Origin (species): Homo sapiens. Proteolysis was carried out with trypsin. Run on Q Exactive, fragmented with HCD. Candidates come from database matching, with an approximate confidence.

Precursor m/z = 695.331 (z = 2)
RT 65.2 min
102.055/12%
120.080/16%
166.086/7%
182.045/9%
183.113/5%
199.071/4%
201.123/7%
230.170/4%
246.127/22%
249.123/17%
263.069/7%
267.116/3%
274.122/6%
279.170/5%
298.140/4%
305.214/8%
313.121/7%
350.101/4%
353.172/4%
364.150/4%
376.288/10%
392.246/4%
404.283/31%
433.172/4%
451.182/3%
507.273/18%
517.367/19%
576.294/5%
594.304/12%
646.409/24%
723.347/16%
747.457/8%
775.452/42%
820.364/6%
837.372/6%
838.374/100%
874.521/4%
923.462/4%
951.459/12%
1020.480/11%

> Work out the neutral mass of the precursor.
1388.647 Da, from (m/z − 1.00728) × 2.

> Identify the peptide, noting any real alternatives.
1) (tmtpro)-SDSEDIC(cam)LF - 99%

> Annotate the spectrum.
166.086 (y1), 279.170 (y2), 392.246 (b1), 507.273 (b2), 594.304 (b3), 723.347 (b4), 838.374 (b5), 951.459 (b6), 576.294 (b3-H2O), 820.364 (b5-H2O), 923.462 (a6), 246.127 (internal IC(cam)-CO), 274.122 (internal IC(cam)), 102.055 (imm. E), 120.080 (imm. F), 305.214 (whole tag)

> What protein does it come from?
Ribosomal L1 domain-containing protein 1 (RSL1D1, O76021), residues 90 to 98.

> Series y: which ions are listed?
y1 and y2.

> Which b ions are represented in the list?
b1, b2, b3, b4, b5 and b6.

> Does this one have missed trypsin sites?
It has none.